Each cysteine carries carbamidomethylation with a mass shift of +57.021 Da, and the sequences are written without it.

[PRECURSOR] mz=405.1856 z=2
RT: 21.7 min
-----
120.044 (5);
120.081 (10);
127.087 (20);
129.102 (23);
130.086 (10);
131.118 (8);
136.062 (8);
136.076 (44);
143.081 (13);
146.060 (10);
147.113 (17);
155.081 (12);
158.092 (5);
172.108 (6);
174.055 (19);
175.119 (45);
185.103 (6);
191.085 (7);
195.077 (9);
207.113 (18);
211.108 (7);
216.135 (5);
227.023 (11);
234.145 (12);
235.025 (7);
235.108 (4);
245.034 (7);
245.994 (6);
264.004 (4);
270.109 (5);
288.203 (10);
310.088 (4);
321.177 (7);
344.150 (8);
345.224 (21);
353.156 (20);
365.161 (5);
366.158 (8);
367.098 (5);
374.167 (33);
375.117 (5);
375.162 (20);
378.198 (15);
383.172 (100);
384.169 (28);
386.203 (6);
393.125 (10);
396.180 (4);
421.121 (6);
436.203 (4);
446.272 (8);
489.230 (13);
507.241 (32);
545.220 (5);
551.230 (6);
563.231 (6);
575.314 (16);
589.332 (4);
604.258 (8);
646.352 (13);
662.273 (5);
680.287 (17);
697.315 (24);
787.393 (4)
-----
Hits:
  AQSSDSSK	90%
PTMs: none
Calculated mass: 808.3563 Da
Error: +0.5 ppm
Intensity explained: 15%
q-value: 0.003
Organism: Homo sapiens
Precursor neutral mass: 808.357 Da
Residues the ladder does not order: A1-S4
Assignments:
* 374.167 = b4
* 129.102 = y1-H2O
* 147.113 = y1
* 234.145 = y2
* 130.086 = y1-NH3
* 321.177 = y3
* 172.108 = a2
* 270.109 = b3-NH3
* 216.135 = y2-H2O
* 396.180 = precursor-H2O²⁺
* 436.203 = y4

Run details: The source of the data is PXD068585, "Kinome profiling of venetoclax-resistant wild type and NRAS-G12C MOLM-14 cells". This one is from Homo sapiens. The sample: strain: MOLM-14; material: cells; genotype: NRAS G12C; extract: multiplexed kinase inhibitor bead enrichment. Digestion of the proteins employed trypsin. Instrument: Q Exactive HF, HCD.